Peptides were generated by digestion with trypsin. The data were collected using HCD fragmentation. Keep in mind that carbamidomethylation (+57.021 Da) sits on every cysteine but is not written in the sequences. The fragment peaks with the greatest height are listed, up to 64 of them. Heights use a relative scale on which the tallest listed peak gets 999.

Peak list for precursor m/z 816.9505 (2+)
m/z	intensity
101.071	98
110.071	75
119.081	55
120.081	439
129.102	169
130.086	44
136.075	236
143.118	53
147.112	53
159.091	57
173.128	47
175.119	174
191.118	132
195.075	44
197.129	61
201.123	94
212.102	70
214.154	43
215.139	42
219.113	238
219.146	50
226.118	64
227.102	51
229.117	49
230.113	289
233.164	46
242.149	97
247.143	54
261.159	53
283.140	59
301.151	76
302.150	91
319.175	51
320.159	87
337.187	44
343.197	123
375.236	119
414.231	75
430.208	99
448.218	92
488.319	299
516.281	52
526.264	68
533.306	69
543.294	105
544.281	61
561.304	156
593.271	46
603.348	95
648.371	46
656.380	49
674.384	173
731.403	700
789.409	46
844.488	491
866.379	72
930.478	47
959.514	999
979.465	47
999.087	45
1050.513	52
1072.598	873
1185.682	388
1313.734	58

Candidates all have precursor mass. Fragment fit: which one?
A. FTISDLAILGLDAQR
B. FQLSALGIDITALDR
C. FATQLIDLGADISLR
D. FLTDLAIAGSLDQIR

Option: C; peptide: FATQLIDLGADISLR. b and y ions matched: 1 for A, 1 for B, 16 for C and 3 for D.

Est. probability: 99%
Matched peaks:
- immonium Q, 101.071
- immonium F, 120.081
- internal IS-CO, 173.128
- y1+, 175.119
- a2+, 191.118
- internal IS, 201.123
- internal TQ-H2O, 212.102
- internal QL-CO, 214.154
- b2+, 219.113
- internal ID, 229.117
- internal TQ, 230.113
- internal QL, 242.149
- internal ATQ-H2O, 283.140
- internal ATQ, 301.151
- b3-H2O+, 302.150
- b3+, 320.159
- internal TQL, 343.197
- y3+, 375.236
- y8-NH3++, 414.231
- b4-H2O+, 430.208
- b4+, 448.218
- y4+, 488.319
- a5+, 533.306
- b5-H2O+, 543.294
- b5-NH3+, 544.281
- b5+, 561.304
- y5+, 603.348
- y12-H2O++, 648.371
- b6-H2O+, 656.380
- b6+, 674.384
- y7+, 731.403
- b7+, 789.409
- y8+, 844.488
- b9+, 959.514
- y10+, 1072.598
- y11+, 1185.682
- y12+, 1313.734